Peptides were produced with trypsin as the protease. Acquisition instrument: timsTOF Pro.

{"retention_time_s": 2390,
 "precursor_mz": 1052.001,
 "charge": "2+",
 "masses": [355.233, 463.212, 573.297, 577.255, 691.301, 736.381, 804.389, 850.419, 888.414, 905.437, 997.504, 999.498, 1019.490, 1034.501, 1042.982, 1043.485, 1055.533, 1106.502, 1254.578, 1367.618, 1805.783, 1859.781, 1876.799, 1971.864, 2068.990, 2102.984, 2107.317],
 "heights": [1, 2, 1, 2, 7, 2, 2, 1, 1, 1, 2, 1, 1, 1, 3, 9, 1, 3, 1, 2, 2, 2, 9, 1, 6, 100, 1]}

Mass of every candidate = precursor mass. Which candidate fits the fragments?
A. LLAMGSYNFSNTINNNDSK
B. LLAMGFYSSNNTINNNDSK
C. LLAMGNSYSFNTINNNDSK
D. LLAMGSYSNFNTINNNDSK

A, LLAMGSYNFSNTINNNDSK.

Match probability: 0.99
What each peak is: y4 463.212; b6 573.297; y5 577.255; y6 691.301; b7 736.381; y7 804.389; b8 850.419; y8-NH3 888.414; y8 905.437; y9 1019.490; precursor-H2O 2+ 1042.982; precursor-NH3 2+ 1043.485; y10 1106.502; y12 1367.618; y16 1805.783; y17-NH3 1859.781; y17 1876.799; y18-H2O 1971.864; precursor 2102.984